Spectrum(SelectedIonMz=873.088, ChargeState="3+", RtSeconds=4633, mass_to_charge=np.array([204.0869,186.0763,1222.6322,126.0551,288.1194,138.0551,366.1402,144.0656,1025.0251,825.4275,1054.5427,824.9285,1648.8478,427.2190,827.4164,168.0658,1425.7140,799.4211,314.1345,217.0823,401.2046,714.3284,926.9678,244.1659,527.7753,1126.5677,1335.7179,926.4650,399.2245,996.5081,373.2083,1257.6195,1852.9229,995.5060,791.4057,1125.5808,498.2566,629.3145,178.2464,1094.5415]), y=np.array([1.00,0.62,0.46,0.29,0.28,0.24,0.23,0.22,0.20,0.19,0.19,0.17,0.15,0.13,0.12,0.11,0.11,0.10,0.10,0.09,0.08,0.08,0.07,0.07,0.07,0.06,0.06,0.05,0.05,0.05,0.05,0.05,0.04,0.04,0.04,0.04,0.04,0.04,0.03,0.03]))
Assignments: 244.1659 (y2) | 373.2083 (y3) | 799.4211 (y7) | 1054.5427 (y10) | 527.7753 (y10²⁺) | 1125.5808 (y11) | 1222.6322 (y12) | 1335.7179 (y13) | 1648.8478 (y16) | 824.9285 (y16²⁺) | 217.0823 (b2) | 288.1194 (b3) | 401.2046 (b4) | 498.2566 (b5) | 714.3284 (b7) | 827.4164 (b8) | 995.5060 (b10) | 427.2190 (y8-NH3²⁺) | 138.0551 (HexNAc fragment) | 144.0656 (HexNAc fragment) | 168.0658 (HexNAc-2H2O) | 186.0763 (HexNAc-H2O) | 204.0869 (HexNAc) | 366.1402 (HexHexNAc) | 1025.0251 (Y0²⁺) | 1126.5677 (Y1²⁺) | 314.1345 (internal PTD) | 825.4275 (y16²⁺ 13C) | 996.5081 (b10 13C)
Putative peptide: SEALPTDLPAPSAPDLTEPK, carrying O-linked sugar of composition HexNAc2Hex1 (+568.212 Da) at an undetermined site
Confidence: probable, 90%

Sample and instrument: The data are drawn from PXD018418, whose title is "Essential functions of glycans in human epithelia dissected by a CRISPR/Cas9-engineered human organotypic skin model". The sample was prepared from Homo sapiens. Conditions of this sample: run type: fraction series; strain: N/TERT-1 keratinocytes; material: cells; medium: Keratinocyte Serum-free Medium; extract: Jacalin LWAC O-GalNAc glycopeptide enrichment after neuraminidase; fraction: high pH fraction 3. Proteins were cut into peptides with trypsin. Mass spectrometer: Orbitrap Fusion Lumos.